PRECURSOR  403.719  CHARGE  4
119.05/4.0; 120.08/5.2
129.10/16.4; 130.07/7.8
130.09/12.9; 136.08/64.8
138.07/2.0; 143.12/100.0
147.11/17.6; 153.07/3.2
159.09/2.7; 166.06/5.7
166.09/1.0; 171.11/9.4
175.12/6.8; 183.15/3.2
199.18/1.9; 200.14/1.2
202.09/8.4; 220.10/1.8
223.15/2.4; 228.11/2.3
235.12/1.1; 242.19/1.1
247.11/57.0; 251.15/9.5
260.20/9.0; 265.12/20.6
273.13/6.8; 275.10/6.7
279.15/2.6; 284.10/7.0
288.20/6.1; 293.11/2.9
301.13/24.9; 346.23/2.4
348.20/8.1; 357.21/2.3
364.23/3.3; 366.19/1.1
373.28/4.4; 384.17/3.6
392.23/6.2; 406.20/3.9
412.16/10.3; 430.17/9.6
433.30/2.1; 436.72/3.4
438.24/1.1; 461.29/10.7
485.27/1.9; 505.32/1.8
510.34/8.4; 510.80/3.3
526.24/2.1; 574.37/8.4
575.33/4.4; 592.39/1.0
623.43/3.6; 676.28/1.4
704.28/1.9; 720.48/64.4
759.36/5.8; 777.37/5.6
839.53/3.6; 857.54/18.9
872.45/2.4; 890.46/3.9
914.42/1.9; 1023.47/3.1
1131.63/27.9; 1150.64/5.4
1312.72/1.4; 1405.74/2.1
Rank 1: GIEYEYHPIHLLK [high, 99%]
PTMs: none
Molecular formula: C77H114N18O20
Calculated mass: 1610.8457 Da
Bonds covered: 11 of 12
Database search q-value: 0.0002
Taxon: Nematostella vectensis
Observed mass: 1610.847 Da
Order not fixed by the main ion series: G1-I2
Fragment annotation: 143.12 [a2], 136.08 [Imm-Y], 720.48 [y6], 1131.63 [y9-18], 301.13 [internal-YH], 265.12 [internal-EY-28], 857.54 [y7], 147.11 [y1], 129.10 [y1-18], 130.09 [y1-17], 461.29 [internal-PIHL], 412.16 [internal-EYH-18], 430.17 [internal-EYH], 251.15 [internal-IH], 171.11 [b2], 260.20 [y2], 574.37 [internal-PIHLL], 510.34 [y4], 348.20 [internal-HPI], 273.13 [internal-YH-28], 275.10 [internal-EY-18], 373.28 [y3], 575.33 [y9^2], 623.43 [y5], 364.23 [internal-IHL], 510.80 [y8^2], 293.11 [internal-EY], 223.15 [internal-IH-28], 485.27 [internal-HPIH], 1312.72 [y10], 242.19 [y2-18], 438.24 [y10^3], 235.12 [internal-HP]

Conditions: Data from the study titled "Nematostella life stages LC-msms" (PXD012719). The analysed material came from Nematostella vectensis. Digestion: trypsin. Measured on Q Exactive. Note that fragments of known charge are reported as if singly charged.